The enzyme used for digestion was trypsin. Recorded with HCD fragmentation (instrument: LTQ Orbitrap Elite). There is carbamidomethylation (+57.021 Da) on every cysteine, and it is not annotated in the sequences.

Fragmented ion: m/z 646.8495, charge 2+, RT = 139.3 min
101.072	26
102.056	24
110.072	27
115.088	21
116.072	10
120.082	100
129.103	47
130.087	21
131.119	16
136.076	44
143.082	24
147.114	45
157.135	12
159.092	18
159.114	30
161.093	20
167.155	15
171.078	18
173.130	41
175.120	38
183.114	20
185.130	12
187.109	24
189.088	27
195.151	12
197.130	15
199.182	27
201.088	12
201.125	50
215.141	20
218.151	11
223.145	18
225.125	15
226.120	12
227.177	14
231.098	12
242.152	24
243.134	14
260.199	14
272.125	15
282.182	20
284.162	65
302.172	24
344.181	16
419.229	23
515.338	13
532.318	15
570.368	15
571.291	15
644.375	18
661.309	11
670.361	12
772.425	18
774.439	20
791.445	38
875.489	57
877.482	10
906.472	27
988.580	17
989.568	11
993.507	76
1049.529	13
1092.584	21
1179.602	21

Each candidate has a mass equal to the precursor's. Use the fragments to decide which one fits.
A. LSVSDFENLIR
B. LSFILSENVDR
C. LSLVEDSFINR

Which one? A, LSVSDFENLIR. b and y ions matched in the spectrum: 9 for A, 4 for B and 4 for C.

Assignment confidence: firm, 99%
Assigned peaks:
102.056 → imm E
120.082 → imm F
173.130 → a2
175.120 → y1
183.114 → b2-H2O
201.125 → b2
282.182 → b3-H2O
515.338 → y4
644.375 → y5
791.445 → y6
906.472 → y7
993.507 → y8
1092.584 → y9
1179.602 → y10
Further peaks fit a co-eluting peptide: TSLITEILNSAK, 2+, precursor 645.37. Ions: y1 147.114, b2 189.088, y2 218.151, b3 302.172, y4 419.229, y7 774.439, y8 875.489, y9 988.580